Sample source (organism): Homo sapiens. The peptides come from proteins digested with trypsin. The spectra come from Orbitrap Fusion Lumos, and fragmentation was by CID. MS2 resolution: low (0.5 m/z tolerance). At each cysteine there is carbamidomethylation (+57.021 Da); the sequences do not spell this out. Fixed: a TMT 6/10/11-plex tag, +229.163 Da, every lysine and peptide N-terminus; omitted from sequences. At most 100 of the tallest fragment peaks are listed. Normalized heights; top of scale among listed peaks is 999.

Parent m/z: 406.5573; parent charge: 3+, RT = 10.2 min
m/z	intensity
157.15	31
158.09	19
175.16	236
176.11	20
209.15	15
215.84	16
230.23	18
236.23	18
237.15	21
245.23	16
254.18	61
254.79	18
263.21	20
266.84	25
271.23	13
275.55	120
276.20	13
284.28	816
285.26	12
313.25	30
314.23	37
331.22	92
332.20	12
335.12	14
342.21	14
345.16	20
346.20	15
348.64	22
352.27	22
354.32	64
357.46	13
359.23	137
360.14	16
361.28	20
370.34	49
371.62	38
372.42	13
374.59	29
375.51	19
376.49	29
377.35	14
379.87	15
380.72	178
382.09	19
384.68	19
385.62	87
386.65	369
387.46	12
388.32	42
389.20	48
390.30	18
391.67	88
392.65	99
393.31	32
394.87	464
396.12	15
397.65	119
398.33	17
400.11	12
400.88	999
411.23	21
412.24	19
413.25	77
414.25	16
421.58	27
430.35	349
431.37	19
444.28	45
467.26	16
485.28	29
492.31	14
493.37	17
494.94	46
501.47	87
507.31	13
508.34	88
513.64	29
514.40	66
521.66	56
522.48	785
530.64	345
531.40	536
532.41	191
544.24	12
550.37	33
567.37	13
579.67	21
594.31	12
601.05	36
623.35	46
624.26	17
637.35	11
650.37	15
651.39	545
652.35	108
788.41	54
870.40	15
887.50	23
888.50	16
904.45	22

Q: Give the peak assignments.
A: y1 = 175.16; y2 = 331.22; y3 = 430.35; y4^2+ = 284.28; b1 = 359.23; b3 = 651.39; b4 = 788.41; b4^2+ = 394.87; b5 = 887.50; b5^2+ = 444.28; b6^2+ = 522.48; y1-18 = 157.15; y2-18 = 313.25; y2-17 = 314.23; y4-17 = 550.37; b4-18^2+ = 385.62; a3 = 623.35; precursor-18^3+ = 400.88; b1 isotope = 360.14; y3 isotope = 431.37; b3 isotope = 652.35; b5 isotope = 888.50

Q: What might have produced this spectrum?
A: EYEHVRR
Confidence: confident, 99%

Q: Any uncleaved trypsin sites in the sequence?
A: Count: 1. Location: after R6.